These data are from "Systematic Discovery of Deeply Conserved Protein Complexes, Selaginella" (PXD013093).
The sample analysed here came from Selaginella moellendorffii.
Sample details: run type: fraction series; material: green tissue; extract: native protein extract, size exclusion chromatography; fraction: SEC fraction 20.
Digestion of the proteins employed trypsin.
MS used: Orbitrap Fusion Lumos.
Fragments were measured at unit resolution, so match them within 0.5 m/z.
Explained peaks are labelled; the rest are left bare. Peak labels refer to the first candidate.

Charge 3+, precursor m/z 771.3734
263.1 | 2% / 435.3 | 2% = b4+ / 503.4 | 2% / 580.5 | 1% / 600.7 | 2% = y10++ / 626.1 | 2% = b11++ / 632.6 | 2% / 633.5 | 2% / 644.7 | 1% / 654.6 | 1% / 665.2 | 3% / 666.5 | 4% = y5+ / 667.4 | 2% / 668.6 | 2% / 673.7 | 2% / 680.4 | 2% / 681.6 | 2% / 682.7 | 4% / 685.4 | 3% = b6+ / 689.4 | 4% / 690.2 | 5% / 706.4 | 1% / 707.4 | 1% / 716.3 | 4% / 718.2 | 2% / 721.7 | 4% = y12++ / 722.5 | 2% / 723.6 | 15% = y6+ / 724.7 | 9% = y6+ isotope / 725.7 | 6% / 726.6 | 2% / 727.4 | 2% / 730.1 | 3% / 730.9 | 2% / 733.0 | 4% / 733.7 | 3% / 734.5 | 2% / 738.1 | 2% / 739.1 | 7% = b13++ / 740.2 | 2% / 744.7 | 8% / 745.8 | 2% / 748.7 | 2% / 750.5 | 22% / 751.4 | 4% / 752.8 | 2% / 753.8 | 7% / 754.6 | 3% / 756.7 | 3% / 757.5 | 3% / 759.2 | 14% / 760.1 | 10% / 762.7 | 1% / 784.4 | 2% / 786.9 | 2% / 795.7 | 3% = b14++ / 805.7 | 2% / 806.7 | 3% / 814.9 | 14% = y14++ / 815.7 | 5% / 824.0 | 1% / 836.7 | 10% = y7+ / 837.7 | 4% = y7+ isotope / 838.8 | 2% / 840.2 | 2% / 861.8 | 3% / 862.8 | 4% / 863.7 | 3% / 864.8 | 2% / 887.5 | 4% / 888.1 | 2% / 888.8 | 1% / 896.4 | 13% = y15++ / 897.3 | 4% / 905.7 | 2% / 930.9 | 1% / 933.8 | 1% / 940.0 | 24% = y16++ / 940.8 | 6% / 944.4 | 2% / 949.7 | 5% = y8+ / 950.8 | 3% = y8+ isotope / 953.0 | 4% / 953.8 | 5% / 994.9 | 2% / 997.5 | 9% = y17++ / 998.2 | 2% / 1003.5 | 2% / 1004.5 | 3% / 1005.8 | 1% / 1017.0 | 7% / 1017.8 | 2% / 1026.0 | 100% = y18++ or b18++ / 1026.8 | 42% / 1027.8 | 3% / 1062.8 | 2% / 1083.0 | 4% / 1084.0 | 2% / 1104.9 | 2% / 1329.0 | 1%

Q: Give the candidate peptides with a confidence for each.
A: DM[Oxidation]GDSYVSIEHLLLGYLQDK 0.99

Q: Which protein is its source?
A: Clp R domain-containing protein (SELMODRAFT_174539, D8RV14), residues 92 to 111; the same sequence is also encoded elsewhere (other genes: 1).